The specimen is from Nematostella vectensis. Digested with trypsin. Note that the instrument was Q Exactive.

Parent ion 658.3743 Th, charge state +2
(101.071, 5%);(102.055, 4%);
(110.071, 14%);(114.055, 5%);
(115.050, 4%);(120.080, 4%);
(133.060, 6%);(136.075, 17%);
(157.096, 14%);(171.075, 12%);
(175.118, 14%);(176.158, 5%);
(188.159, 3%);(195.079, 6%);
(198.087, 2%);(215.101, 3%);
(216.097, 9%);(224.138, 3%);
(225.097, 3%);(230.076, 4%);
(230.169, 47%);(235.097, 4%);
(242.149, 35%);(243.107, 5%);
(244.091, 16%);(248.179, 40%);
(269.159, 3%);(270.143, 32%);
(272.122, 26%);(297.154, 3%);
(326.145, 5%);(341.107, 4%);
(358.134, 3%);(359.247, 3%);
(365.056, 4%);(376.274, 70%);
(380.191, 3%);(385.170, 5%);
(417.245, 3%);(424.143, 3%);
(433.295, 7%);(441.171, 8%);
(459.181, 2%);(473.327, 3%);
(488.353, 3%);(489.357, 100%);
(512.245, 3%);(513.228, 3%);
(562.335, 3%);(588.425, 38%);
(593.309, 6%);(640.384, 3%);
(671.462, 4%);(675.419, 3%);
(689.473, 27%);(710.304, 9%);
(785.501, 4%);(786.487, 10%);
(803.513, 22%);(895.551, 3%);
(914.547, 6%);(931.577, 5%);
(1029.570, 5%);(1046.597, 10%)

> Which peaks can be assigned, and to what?
101.071 is imm(Q); 114.055 is b1; 157.096 is int GV; 171.075 is b2; 198.087 is int NT-H2O; 215.101 is int VD; 216.097 is int NT; 230.169 is tag ion; 242.149 is a3; 243.107 is int QN; 244.091 is int DQ; 270.143 is b3; 272.122 is int GVD; 358.134 is int DQN; 359.247 is y1-NH3; 376.274 is y1; 385.170 is b4; 459.181 is int DQNT; 489.357 is y2; 513.228 is b5; 588.425 is y3; 671.462 is y4-H2O; 689.473 is y4; 710.304 is b7-H2O; 785.501 is y5-H2O; 786.487 is y5-NH3; 803.513 is y5; 914.547 is y6-NH3; 931.577 is y6; 1029.570 is y7-NH3; 1046.597 is y7

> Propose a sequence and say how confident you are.
[+42.0106]-AGVDQNTVLK[+229.1629], probability 0.99

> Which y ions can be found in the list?
y1, y2, y3, y4, y5, y6 and y7.

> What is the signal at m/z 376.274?
The ion y1 accounts for m/z 376.274: the last residue (K), charge 1+.

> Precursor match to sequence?
We calculate m/z 658.3746, so the error is -0.4 ppm.

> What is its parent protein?
Peptidase M20 domain-containing protein 2 (NEMVEDRAFT_v1g92596, A7RT88), residues 2 to 11.